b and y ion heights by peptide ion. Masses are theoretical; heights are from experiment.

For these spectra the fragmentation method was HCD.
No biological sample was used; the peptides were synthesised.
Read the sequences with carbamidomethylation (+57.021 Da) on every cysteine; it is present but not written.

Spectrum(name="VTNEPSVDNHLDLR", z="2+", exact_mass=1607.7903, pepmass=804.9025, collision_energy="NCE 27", mz=[1165.596,583.302,288.203,704.844,444.209,882.443,755.368,1321.602,767.416,1068.543,315.166,403.230,175.119,1294.639,1408.682,201.123,653.373,647.823,981.511,1206.575,516.314,1434.686,727.362,491.259,1093.491], i=[100,56,35,20,18,16,15,15,11,9,9,7,6,6,6,6,5,5,4,4,3,1,1,1,1], label=["y(10)","y(10)++","y(2)","y(12)++","b(4)","y(7)","y(13)++","b(12)","y(6)","y(9)","b(3)","y(3)","y(1)","y(11)","y(12)","b(2)","y(5)","y(11)++","y(8)","b(11)","y(4)","b(13)","b(7)","y(8)++","b(10)"])

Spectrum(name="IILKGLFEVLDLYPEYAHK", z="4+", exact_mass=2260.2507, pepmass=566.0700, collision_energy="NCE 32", mz=[744.367,372.687,227.175,914.571,907.431,518.272,454.219,284.172,1013.639,1241.750,647.315,638.460,568.275,1135.542,624.817,785.528,147.113,621.379,507.323,457.789,355.209,1020.515,340.259,510.761,525.376,1248.626,738.872,468.354,416.880,563.865], i=[100,42,20,19,16,12,12,11,10,9,9,8,6,6,6,6,6,5,5,5,5,4,4,2,2,2,1,1,1,1], label=["y(6)","y(6)++","b(2)","b(8)","y(7)","y(4)","y(7)++","y(2)","b(9)","b(11)","y(5)","b(6)","y(9)++","y(9)","y(10)++","b(7)","y(1)","b(11)++","b(9)++","b(8)++","y(3)","y(8)","b(3)","y(8)++","b(5)","y(10)","y(12)++","b(4)","y(10)+++","b(10)++"])

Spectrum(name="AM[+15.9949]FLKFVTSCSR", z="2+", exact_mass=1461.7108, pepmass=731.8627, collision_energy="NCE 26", mz=[856.398,984.493,366.148,622.826,709.330,610.261,219.080,1097.577,479.232,1244.646,175.119,492.750,549.292], i=[100,60,47,45,37,25,23,13,12,12,9,8,7], label=["y(7)","y(8)","b(3)","y(10)++","y(6)","y(5)","b(2)","y(9)","b(4)","y(10)","y(1)","y(8)++","y(9)++"])

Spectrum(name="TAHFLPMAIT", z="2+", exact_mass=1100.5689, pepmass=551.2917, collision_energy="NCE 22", mz=[869.434,435.221,435.227,491.763,233.150,570.303,982.518,120.066,798.397,532.280,457.219,399.702,304.187,310.151,667.356,334.182,465.249], i=[100,73,73,28,16,15,14,12,8,5,2,2,1,1,1,1,1], label=["b(8)","b(8)++","y(4)","b(9)++","y(2)","b(5)","b(9)","y(1)","b(7)","y(5)","b(4)","b(7)++","y(3)","b(3)","b(6)","b(6)++","y(8)++"])

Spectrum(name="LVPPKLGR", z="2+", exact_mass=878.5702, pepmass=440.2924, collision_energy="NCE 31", mz=[334.216,667.425,570.372,285.690,473.319,213.160,345.224,175.119,237.163,383.750,232.140,766.493], i=[100,40,37,24,5,5,4,2,2,1,1,1], label=["y(6)++","y(6)","y(5)","y(5)++","y(4)","b(2)","y(3)","y(1)","y(4)++","y(7)++","y(2)","y(7)"])

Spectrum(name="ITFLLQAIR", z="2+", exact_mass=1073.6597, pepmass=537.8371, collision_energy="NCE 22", mz=[860.535,215.139,600.383,430.771,487.299,713.467,475.292,362.207,359.240,961.583,481.295,175.119,288.203,588.376,787.471,716.434,900.555,300.695,357.237], i=[100,89,80,67,58,41,32,27,22,21,19,18,16,13,6,4,3,2,1], label=["y(7)","b(2)","y(5)","y(7)++","y(4)","y(6)","b(4)","b(3)","y(3)","y(8)","y(8)++","y(1)","y(2)","b(5)","b(7)","b(6)","b(8)","y(5)++","y(6)++"])

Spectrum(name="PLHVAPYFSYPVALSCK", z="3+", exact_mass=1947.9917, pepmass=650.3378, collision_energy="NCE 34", mz=[774.418,578.297,518.309,387.713,394.175,778.419,778.425,677.365,507.260,348.203,447.271,307.143,308.184,1012.525,925.493,147.113,1024.513,937.481,389.716,506.766,211.144,615.361,463.250,926.477,1175.588,469.244,259.658,1171.582,686.358,224.139], i=[100,54,51,50,36,28,28,23,22,21,20,20,15,15,9,9,8,7,7,6,6,5,5,5,5,4,2,2,2,1], label=["y(7)","y(5)","b(5)","y(7)++","y(3)","b(14)++","b(7)","y(6)","y(4)","b(3)","b(4)","y(2)","b(6)++","b(9)","b(8)","y(1)","y(9)","y(8)","b(7)++","b(9)++","b(2)","b(6)","b(8)++","y(16)++","b(10)","y(8)++","b(5)++","y(10)","b(12)++","b(4)++"])